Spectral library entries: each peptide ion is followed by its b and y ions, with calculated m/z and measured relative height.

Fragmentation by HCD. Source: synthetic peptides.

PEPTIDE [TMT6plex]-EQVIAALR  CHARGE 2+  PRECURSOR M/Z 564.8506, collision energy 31
175.119 100 y1+
272.184 4 y5++
288.203 4 y2+
359.213 29 b1+
430.277 10 y4+
487.271 24 b2+
543.361 15 y5+
586.340 46 b3+
642.430 14 y6+
699.424 41 b4+
770.461 80 b5+
841.498 76 b6+
954.582 29 b7+

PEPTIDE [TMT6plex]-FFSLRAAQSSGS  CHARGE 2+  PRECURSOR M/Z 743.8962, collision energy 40
106.050 16 y1+
163.071 25 y2+
250.103 6 y3+
377.239 90 b1+
465.194 8 y5+
476.284 11 b6++
511.803 11 b7++
524.307 57 b2+
575.832 20 b8++
611.339 100 b3+
619.348 8 b9++
662.864 11 b10++
691.375 11 b11++
724.423 48 b4+
763.369 8 y8+
876.453 16 y9+
963.485 32 y10+
1022.598 8 b7+
1110.554 53 y11+

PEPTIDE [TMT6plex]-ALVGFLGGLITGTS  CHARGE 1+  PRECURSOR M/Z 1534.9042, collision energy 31
301.207 44 b1+
414.291 88 b2+
513.360 79 b3+
570.381 60 b4+
717.450 100 b5+
830.534 74 b6+
887.555 40 b7+
944.577 75 b8+
1057.661 69 b9+
1170.745 35 b10+
1271.792 7 b11+
1429.862 7 b13+

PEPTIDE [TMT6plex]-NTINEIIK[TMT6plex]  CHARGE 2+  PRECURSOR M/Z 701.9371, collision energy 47
344.213 100 b1+
376.276 64 y1+
445.261 74 b2+
489.360 28 y2+
558.345 21 b3+
602.444 9 y3+
672.388 34 b4+
731.486 4 y4+
801.430 36 b5+
845.529 5 y5+
914.514 6 b6+
958.613 1 y6+

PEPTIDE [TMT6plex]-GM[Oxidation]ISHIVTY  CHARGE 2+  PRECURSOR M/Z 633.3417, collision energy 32
182.081 4 y1+
283.129 7 y2+
386.205 100 b5++
434.227 3 b2+
442.747 38 b6++
492.281 17 b7++
542.805 5 b8++
547.311 8 b3+
634.343 26 b4+
771.402 32 b5+
884.486 4 b6+
983.555 1 b7+

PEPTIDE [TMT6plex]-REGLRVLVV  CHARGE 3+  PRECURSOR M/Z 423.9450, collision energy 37
118.086 100 y1+
193.639 45 b1++
217.155 36 y2+
258.161 18 b2++
286.671 14 b3++
386.271 5 b1+
421.264 86 b5++
470.798 50 b6++
527.340 82 b7++
576.874 14 b8++
685.419 9 b4+
755.514 23 y7+
884.556 14 y8+

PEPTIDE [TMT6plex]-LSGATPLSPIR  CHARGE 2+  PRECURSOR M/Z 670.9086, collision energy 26
175.119 56 y1+
343.254 71 b1+
385.256 15 y3+
430.286 27 b2+
456.269 4 y9++
472.288 7 y4+
487.308 17 b3+
558.345 21 b4+
659.393 60 b5+
682.425 31 y6+
783.472 16 y7+
854.509 8 y8+
869.529 31 b7+
911.531 29 y9+
956.561 63 b8+
998.563 100 y10+
1166.698 34 b10+

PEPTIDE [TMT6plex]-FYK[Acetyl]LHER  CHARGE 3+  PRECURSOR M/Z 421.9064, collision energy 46
175.119 99 y1+
221.114 18 y3++
304.162 49 y2+
377.239 100 b1+
441.220 36 y3+
540.302 24 b2+
554.305 14 y4+
710.407 4 b3+
724.410 4 y5+

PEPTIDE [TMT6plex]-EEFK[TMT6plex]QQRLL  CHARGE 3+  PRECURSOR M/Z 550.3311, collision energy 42
132.102 10 y1+
245.186 9 y2+
359.213 32 b1+
401.287 11 y3+
488.255 49 b2+
496.794 100 b4++
507.835 7 y6++
529.346 11 y4+
560.824 66 b5++
581.369 20 y7++
624.853 48 b6++
635.324 15 b3+
645.890 26 y8++
657.404 9 y5+

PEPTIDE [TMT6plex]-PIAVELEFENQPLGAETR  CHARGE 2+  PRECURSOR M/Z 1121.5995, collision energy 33
175.119 19 y1+
276.167 50 y2+
327.223 5 b1+
405.209 8 y3+
440.307 79 b2+
476.246 8 y4+
511.344 100 b3+
533.268 19 y5+
610.413 65 b4+
646.352 3 y6+
739.455 59 b5+
743.405 40 y7+
852.539 27 b6+
871.463 10 y8+
981.582 40 b7+
985.506 24 y9+
1114.549 12 y10+
1128.650 13 b8+
1257.693 12 b9+
1261.617 20 y11+
1371.736 7 b10+
1390.660 13 y12+
1499.794 12 b11+
1503.744 14 y13+
1632.786 12 y14+
1731.855 6 y15+
1802.892 6 y16+